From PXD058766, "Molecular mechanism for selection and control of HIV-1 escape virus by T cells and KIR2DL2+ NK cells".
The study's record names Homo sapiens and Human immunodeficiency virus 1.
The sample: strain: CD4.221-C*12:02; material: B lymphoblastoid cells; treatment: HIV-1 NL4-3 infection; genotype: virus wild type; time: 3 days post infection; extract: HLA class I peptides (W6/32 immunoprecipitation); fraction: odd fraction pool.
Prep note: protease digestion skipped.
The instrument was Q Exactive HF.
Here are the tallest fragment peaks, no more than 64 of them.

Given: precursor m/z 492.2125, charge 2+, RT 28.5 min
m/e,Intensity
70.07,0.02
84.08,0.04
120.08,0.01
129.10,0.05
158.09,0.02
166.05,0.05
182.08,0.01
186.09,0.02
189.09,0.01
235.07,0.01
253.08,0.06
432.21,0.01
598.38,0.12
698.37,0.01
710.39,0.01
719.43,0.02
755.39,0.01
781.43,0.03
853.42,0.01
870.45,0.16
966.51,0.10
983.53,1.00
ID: SSKEPAMSM[Oxidation]
Probability: 90%
Other contenders: none found
PTMs: oxidation on M9
Elemental formula: C38H66N10O16S2
Monoisotopic mass: 982.4100 Da
Taxon: Homo sapiens
Residues the ladder does not order: S1-E4, P5-M7
Peak assignments:
mz,ion
70.07,imm. P
84.08,imm. K-NH3
166.05,y1
189.09,y2-CH4SO
235.07,y2-H2O
253.08,y2
432.21,b4